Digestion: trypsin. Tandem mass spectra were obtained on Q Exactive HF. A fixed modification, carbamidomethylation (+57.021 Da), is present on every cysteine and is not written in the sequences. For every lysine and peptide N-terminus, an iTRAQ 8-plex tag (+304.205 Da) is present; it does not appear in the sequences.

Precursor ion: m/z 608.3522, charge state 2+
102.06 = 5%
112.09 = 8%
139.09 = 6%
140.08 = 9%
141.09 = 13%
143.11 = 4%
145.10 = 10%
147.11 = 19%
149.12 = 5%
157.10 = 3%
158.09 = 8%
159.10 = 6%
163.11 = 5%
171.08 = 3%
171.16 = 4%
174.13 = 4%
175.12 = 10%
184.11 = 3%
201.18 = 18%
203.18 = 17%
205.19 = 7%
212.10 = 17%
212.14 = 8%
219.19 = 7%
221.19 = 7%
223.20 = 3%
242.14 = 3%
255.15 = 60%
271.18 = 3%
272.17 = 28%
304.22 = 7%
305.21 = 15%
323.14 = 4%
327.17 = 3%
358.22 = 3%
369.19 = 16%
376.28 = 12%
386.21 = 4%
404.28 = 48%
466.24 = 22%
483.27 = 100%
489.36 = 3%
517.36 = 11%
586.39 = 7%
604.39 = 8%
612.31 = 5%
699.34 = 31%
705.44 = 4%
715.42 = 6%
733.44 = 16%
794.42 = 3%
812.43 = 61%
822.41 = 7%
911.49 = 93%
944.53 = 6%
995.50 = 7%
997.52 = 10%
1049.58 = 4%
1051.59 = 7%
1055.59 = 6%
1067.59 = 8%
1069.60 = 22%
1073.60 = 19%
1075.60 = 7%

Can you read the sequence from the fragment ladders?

Precursor record: m/z 608.3522 | charge 2+ | neutral mass 1214.690 Da.

In the y series, reading runs from the C-terminus and begins at water plus a proton (19.018):
y1 175.12: +156.10 = R
y2 272.17: +97.05 = P
y3 386.21: +114.04 = N
y4 483.27: +97.06 = P
y5 612.31: +129.04 = E
y6 699.34: +87.03 = S
y7 812.43: +113.09 = L/I
End of the y ladder to MH+: 403.27 = V with the terminal +304.21

b-ion ladder, read starting at the N-terminus, from a single proton (1.007):
b1 404.28: +403.27 = V with the terminal +304.21
b2 517.36: +113.08 = L/I
b3 604.39: +87.03 = S
b4 733.44: +129.05 = E
b6 944.53: +211.09 = a gap that may be N + P (this step gives no order)
What is left from the last b ion to MH+ less water: 253.16 = a gap that may be P + R (this step gives no order)

The peptide that matches is VLSEPNPR, with a calculated mass of 1214.693 Da. Caveat: nothing in these steps tells L from I.

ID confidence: 99%
Peak assignments: 102.06 immonium E, 112.09 immonium R-NH3, 158.09 y1-NH3, 175.12 y1, 184.11 PN-CO internal, 212.10 PN internal, 242.14 y4^2+, 255.15 y2-NH3, 272.17 y2, 369.19 y3-NH3, 376.28 a1, 386.21 y3, 404.28 b1, 466.24 y4-NH3, 483.27 y4, 489.36 a2, 517.36 b2, 586.39 b3-H2O, 604.39 b3, 612.31 y5, 699.34 y6, 705.44 a4, 715.42 b4-H2O, 733.44 b4, 794.42 y7-H2O, 812.43 y7, 944.53 b6